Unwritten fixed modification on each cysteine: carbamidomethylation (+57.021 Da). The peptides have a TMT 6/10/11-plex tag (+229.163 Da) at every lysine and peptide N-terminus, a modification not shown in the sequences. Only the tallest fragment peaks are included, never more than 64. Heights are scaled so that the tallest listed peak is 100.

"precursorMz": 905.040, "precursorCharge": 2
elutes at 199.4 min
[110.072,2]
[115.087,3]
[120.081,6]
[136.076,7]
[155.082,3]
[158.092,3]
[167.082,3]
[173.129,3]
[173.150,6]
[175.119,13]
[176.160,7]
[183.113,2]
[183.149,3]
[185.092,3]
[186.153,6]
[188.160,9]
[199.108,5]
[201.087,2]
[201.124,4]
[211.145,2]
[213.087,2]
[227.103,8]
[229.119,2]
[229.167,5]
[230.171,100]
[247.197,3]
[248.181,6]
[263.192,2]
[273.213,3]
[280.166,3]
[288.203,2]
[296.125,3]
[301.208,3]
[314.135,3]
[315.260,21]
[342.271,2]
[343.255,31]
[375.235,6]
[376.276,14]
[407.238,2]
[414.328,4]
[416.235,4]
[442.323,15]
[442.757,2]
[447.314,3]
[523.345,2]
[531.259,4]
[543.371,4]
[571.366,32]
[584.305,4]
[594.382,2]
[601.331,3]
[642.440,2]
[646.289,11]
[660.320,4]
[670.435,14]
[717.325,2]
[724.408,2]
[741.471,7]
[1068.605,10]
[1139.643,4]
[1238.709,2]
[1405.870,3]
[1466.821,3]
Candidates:
1. IVEVAPSIGLPESLR (0.99)
Monoisotopic mass: 1808.0610 Da; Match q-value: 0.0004; Residues whose order the peaks leave open: P6-L10, P11-E12
Annotated peaks: 158.092 (y1-NH3), 175.119 (y1), 230.171 (cleaved tag), 288.203 (y2), 296.125 (internal PES-H2O), 314.135 (internal PES), 315.260 (a1), 343.255 (b1), 375.235 (y3), 414.328 (a2), 442.323 (b2), 543.371 (a3), 571.366 (b3), 584.305 (y5-NH3), 601.331 (y5), 642.440 (a4), 670.435 (b4), 741.471 (b5), 1068.605 (y10), 1139.643 (y11), 1238.709 (y12), 1466.821 (y14)

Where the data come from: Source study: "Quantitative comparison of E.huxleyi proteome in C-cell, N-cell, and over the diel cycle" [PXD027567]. The origin of the sample is Emiliania huxleyi. Protease: trypsin. Fragmentation was carried out by HCD, with Q Exactive HF as the instrument.